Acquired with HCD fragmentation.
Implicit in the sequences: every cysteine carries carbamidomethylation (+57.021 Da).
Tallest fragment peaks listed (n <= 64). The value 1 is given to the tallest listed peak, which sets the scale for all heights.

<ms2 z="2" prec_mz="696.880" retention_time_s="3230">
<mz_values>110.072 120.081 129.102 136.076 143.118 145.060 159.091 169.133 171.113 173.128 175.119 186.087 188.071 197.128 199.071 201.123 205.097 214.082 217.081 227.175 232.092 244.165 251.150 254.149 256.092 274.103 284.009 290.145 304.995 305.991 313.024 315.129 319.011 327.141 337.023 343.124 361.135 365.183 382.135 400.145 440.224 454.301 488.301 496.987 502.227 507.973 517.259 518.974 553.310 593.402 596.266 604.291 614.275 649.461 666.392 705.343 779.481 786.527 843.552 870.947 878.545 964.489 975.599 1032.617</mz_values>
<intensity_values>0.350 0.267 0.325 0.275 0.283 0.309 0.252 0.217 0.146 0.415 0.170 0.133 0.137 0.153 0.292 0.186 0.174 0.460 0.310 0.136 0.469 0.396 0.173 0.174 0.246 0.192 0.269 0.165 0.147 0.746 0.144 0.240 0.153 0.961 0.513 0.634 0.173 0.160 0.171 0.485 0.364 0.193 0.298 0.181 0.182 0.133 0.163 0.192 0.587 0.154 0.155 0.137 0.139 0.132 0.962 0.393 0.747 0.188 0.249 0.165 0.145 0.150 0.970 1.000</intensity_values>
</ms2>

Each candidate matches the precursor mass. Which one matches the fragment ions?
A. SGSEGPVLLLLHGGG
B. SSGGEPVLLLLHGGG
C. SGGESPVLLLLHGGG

A, sequence SGSEGPVLLLLHGGG. Ion types: b and y; matched: 13 for A, 10 for B and 10 for C.

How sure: confident
Assigned peaks:
- 110.072: imm H
- 145.060: b2
- 169.133: int PV-CO
- 197.128: int PV
- 199.071: int SE-H2O
- 214.082: b3-H2O
- 217.081: int SE
- 227.175: int LL
- 232.092: b3
- 251.150: int LH
- 254.149: int GPV
- 256.092: int GSE-H2O
- 274.103: int GSE
- 327.141: y4
- 343.124: b4-H2O
- 361.135: b4
- 400.145: b5-H2O
- 440.224: y5
- 488.301: y10(2+)
- 553.310: y6
- 596.266: b7-H2O
- 614.275: b7
- 649.461: int PVLLLL
- 666.392: y7
- 779.481: y8
- 878.545: y9
- 975.599: y10
- 1032.617: y11